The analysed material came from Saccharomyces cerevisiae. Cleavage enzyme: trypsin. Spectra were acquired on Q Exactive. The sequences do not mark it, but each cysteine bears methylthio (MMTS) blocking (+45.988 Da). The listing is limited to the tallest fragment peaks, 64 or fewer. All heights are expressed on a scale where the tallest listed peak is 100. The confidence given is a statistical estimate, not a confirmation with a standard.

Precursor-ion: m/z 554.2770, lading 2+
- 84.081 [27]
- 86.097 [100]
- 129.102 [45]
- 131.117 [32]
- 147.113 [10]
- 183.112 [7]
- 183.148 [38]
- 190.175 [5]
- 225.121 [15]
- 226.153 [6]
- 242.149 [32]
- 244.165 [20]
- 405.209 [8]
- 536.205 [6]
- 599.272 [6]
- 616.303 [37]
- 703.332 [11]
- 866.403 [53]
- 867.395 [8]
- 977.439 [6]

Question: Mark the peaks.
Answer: y1 147.11 | y6 616.30 | y8 866.40 | b2 242.15 | b3 405.21 | b6 703.33 | y1-H2O 129.10 | y6-NH3 599.27 | y9-NH3 977.44 | b2-NH3 225.12 | immonium K-NH3 84.08 | immonium L/I 86.10

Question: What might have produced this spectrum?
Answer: IQYSPNSGNK (secure)

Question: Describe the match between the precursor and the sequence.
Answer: A theoretical m/z of 554.2751 puts the error at +3.4 ppm.

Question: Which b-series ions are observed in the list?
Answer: b2, b3 and b6.

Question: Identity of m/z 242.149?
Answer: The ion at m/z 242.149 is b2, corresponding to the first 2 residues (IQ), charge 1+.

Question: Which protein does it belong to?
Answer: Maintenance of mitochondrial morphology protein 1 (MMM1, P41800), residues 263 to 272.